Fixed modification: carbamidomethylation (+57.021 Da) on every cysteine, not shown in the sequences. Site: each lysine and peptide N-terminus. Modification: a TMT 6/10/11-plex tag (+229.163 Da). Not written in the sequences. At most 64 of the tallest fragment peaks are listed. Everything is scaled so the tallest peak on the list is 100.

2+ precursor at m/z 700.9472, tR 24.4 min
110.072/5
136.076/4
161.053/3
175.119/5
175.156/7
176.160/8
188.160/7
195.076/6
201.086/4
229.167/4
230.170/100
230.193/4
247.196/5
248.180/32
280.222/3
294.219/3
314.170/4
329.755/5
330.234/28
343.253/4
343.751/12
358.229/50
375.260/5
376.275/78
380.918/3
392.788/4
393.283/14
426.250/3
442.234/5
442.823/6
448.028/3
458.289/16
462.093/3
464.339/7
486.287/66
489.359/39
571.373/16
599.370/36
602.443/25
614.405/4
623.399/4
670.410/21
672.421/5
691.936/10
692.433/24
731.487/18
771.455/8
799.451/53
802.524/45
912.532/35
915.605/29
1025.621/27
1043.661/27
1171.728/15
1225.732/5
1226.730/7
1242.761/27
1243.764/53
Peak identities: 376.275 y1; 489.359 y2; 602.443 y3; 731.487 y4; 802.524 y5; 915.605 y6; 1043.661 y7; 358.229 b1; 486.287 b2; 599.370 b3; 670.410 b4; 799.451 b5; 912.532 b6; 1025.621 b7; 330.234 a1; 458.289 a2; 571.373 a3; 771.455 a5; 691.936 parent-H2O++; 692.433 parent-NH3++; 201.086 int(AE); 314.170 int(IAE); 230.170 tag ion
Sequence: QQIAEIIK
ID confidence: confident
Molecular formula: C58[13C]8H115N13[15N]2O17 | Theoretical neutral mass: 1399.8804 Da | Precursor error: -0.4 ppm | Bonds covered: 7 of 7 | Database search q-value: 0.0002 | Neutral mass: 1399.880 Da | Order not fixed by the main ion series: none

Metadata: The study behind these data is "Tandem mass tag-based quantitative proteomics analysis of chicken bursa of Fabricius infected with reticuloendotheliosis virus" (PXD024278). The sample is from Gallus gallus. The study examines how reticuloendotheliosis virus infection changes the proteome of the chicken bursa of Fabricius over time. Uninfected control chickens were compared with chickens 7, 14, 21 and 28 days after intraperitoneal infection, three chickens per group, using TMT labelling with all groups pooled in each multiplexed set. Conditions of this sample: strain: specific-pathogen-free chicken; material: bursa of Fabricius; fraction: 5. Enzymatic digestion was performed using trypsin. MS/MS on Q Exactive Plus, fragmentation by HCD.